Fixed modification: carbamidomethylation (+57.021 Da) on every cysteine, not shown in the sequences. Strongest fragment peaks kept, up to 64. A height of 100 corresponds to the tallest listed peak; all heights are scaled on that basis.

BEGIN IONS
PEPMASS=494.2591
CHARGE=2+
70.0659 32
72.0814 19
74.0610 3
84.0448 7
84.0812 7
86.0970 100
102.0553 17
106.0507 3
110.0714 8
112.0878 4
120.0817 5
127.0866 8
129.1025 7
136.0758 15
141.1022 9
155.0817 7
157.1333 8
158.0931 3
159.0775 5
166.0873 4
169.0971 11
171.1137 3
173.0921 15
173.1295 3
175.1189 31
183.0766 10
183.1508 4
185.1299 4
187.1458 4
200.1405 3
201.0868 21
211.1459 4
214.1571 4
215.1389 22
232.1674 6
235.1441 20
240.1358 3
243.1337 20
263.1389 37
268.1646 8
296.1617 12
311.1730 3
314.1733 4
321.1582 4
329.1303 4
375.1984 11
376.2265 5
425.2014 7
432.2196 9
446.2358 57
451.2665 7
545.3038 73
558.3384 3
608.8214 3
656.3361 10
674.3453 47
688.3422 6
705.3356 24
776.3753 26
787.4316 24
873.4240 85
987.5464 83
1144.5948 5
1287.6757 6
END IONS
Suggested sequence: EALEVAAER
Confidence: 0.99
Other possibilities: n/a
Modifications: none; Elemental formula: C41H70N12O16; Monoisotopic mass: 986.5033 Da; Mass error: +0.4 ppm; Explained intensity: 52%; Protein: Histidinol dehydrogenase (hisD, Q9HVW9); Protein positions: 92-100; Species: Pseudomonas aeruginosa; Order not fixed by the main ion series: E1-A2, A7-E8
Annotation:
86.0970  imm. L/I
545.3038  y5
446.2358  y4
674.3453  y6
175.1189  y1
787.4316  y7
215.1389  int. LE-CO
201.0868  b2
243.1337  int. LE
72.0814  imm. V
102.0553  a1
173.0921  a2
296.1617  b3-H2O
375.1984  y3
656.3361  y6-H2O
183.0766  b2-H2O
157.1333  int. AL-CO
84.0448  imm. E-H2O
425.2014  b4-H2O
185.1299  int. AL
314.1733  b3
112.0878  imm. R-NH3
158.0931  y1-NH3
171.1137  int. VA

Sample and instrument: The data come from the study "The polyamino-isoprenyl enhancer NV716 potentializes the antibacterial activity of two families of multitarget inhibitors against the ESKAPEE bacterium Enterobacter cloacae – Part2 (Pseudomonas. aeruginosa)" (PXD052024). The sample was obtained from Pseudomonas aeruginosa BWHPSA046. Lysate (1 mg/mL) incubated with CyC32yne 200 µM or DMSO overnight; click reaction with desthiobiotin-PEG3-azide; acetone precipitation; streptavidin enrichment; in-gel trypsin digestion; nanoLC-MS/MS on Q Exactive Plus (HCD). Recorded for this sample: strain: PAO1; material: total cell lysate; extract: streptavidin enrichment of desthiobiotin-clicked proteins. Peptides were generated by digestion with trypsin. Instrument = Q Exactive Plus. Fragment m/z values are singly charged equivalents where a charge could be assigned, and as recorded otherwise.